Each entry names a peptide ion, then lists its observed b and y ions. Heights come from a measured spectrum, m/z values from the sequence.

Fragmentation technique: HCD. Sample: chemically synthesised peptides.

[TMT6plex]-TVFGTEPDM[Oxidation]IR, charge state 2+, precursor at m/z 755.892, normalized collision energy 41
175.119 [85] [y1] 288.203 [30] [y2] 331.218 [100] [b1] 430.286 [78] [b2] 435.238 [13] [y3]
577.355 [36] [b3] 634.376 [35] [b4] 647.318 [7] [y5] 735.424 [42] [b5] 864.466 [72] [b6]
961.519 [1] [b7] 1076.546 [39] [b8]

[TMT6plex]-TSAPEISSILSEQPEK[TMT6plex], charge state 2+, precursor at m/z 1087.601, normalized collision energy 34
331.218 [18] [b1] 376.276 [40] [y1] 418.250 [29] [b2] 489.287 [76] [b3] 505.318 [3] [y2]
586.340 [2] [b4] 602.371 [100] [y3] 715.382 [28] [b5] 730.430 [22] [y4] 828.466 [23] [b6]
843.462 [3] [y13²⁺] 859.472 [10] [y5] 915.498 [12] [b7] 946.504 [28] [y6] 1002.531 [12] [b8]
1059.588 [26] [y7] 1115.615 [14] [b9] 1172.672 [6] [y8] 1228.699 [13] [b10] 1259.704 [9] [y9]
1315.731 [4] [b11] 1346.736 [14] [y10] 1444.773 [7] [b12] 1459.821 [5] [y11] 1572.832 [10] [b13]
1685.916 [12] [y13] 1756.953 [2] [y14] 1798.927 [2] [b15]

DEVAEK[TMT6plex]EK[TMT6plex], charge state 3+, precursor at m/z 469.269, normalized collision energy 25
245.077 [45] [b2] 344.145 [13] [b3] 376.276 [10] [y1] 415.182 [4] [b4] 431.792 [20] [y3²⁺]
451.245 [1] [b6²⁺] 496.313 [42] [y4²⁺] 505.318 [14] [y2] 531.832 [100] [y5²⁺] 581.366 [46] [y6²⁺]

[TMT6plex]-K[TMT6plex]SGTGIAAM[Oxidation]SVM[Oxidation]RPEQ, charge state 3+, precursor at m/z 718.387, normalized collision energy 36
147.076 [8] [y1] 276.119 [2] [y2] 294.218 [7] [b1²⁺] 337.734 [5] [b2²⁺] 366.244 [9] [b3²⁺]
373.172 [25] [y3] 416.768 [17] [b4²⁺] 445.279 [67] [b5²⁺] 501.821 [87] [b6²⁺] 529.273 [9] [y4]
537.340 [100] [b7²⁺] 572.858 [69] [b8²⁺] 587.428 [3] [b1] 646.376 [14] [b9²⁺] 689.892 [8] [b10²⁺]
739.426 [3] [b11²⁺] 775.377 [4] [y6] 832.529 [2] [b4] 862.409 [5] [y7] 889.551 [5] [b5]
1002.635 [5] [b6] 1009.444 [1] [y8] 1073.672 [3] [b7] 1080.481 [1] [y9] 1144.709 [2] [b8]
1151.518 [1] [y10]

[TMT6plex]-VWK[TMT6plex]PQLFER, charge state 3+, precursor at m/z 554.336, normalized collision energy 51
175.119 [72] [y1] 226.119 [100] [y3²⁺] 304.162 [6] [y2] 329.239 [57] [b1] 436.792 [37] [b3²⁺]
451.230 [9] [y3] 485.318 [2] [b4²⁺] 515.318 [21] [b2] 549.347 [8] [b5²⁺] 564.314 [8] [y4]
692.373 [3] [y5] 789.425 [25] [y6] 1332.763 [3] [y8]

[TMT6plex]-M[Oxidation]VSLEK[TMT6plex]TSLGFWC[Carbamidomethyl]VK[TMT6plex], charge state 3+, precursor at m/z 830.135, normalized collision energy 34
376.276 [100] [y1] 377.206 [33] [b1] 475.344 [33] [y2] 476.274 [11] [b2] 581.849 [11] [b6²⁺]
632.373 [11] [b7²⁺] 635.375 [67] [y3] 675.889 [22] [b8²⁺] 676.390 [22] [b4] 732.431 [22] [b9²⁺]
760.942 [22] [b10²⁺] 821.454 [67] [y4] 834.476 [22] [b11²⁺] 842.486 [33] [y10²⁺] 963.550 [11] [y12²⁺]
968.523 [11] [y5] 1007.066 [33] [y13²⁺] 1025.544 [56] [y6] 1056.600 [33] [y14²⁺] 1225.660 [11] [y8]

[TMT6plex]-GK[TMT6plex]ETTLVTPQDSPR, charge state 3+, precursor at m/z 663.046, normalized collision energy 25
175.119 [4] [y1] 272.172 [3] [y2] 322.728 [1] [b2²⁺] 350.175 [5] [y6²⁺] 359.204 [63] [y3]
387.250 [14] [b3²⁺] 400.698 [2] [y7²⁺] 437.774 [10] [b4²⁺] 474.231 [1] [y4] 488.297 [11] [b5²⁺]
544.839 [22] [b6²⁺] 594.374 [37] [b7²⁺] 644.897 [48] [b8²⁺] 699.342 [19] [y6] 757.453 [3] [b10²⁺]
800.390 [17] [y7] 814.967 [100] [b11²⁺] 858.483 [14] [b12²⁺] 899.458 [12] [y8] 1012.542 [7] [y9]
1113.590 [5] [y10] 1187.740 [4] [b7] 1214.638 [6] [y11] 1288.788 [4] [b8]

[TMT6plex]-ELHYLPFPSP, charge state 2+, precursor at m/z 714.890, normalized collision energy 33
116.071 [21] [y1] 203.103 [19] [y2] 300.155 [98] [y3] 359.213 [8] [b1] 443.255 [76] [b5²⁺]
447.224 [8] [y4] 472.297 [15] [b2] 491.782 [17] [b6²⁺] 544.277 [18] [y5] 565.316 [23] [b7²⁺]
609.356 [55] [b3] 613.842 [2] [b8²⁺] 657.361 [10] [y6] 772.419 [69] [b4] 885.503 [100] [b5]
982.556 [6] [b6] 1129.624 [29] [b7]